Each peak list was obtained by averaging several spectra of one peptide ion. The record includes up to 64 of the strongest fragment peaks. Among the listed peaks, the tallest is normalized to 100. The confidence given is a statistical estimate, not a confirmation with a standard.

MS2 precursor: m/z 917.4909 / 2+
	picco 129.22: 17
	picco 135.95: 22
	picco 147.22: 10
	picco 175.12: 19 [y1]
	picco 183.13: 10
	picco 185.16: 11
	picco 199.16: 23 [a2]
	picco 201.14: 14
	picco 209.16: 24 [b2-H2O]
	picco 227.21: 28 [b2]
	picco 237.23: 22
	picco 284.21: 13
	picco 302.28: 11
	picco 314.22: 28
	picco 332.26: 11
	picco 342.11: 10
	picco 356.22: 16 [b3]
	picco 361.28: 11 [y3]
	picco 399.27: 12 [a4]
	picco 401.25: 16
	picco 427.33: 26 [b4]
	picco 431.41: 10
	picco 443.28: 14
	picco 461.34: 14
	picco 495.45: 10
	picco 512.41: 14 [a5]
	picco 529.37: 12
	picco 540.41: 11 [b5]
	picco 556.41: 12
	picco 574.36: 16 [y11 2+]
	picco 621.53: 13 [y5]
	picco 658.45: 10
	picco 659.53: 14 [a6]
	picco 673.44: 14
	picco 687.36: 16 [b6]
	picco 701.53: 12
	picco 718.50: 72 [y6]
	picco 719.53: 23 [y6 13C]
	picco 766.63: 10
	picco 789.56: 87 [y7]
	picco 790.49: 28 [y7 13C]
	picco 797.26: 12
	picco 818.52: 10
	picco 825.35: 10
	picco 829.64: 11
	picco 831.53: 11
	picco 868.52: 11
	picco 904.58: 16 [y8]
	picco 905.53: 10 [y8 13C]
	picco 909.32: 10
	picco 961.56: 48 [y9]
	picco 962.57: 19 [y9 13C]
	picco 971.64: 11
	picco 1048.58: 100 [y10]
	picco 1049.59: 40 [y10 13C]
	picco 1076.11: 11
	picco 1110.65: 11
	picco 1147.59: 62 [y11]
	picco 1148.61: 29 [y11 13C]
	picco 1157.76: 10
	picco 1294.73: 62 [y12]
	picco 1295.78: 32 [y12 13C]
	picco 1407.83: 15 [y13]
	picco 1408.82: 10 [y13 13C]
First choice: LLEALFVSGDAPPYSVR (confidence 99%)
Mods: none
Calculated monoisotopic mass: 1832.9672 Da
Explained intensity: 68%
Backbone bonds with an ion: 13 of 16

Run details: The biological source of the sample is Zea mays. MS/MS fragmentation: HCD. Fragment masses are of low resolution, good to about 0.5 m/z.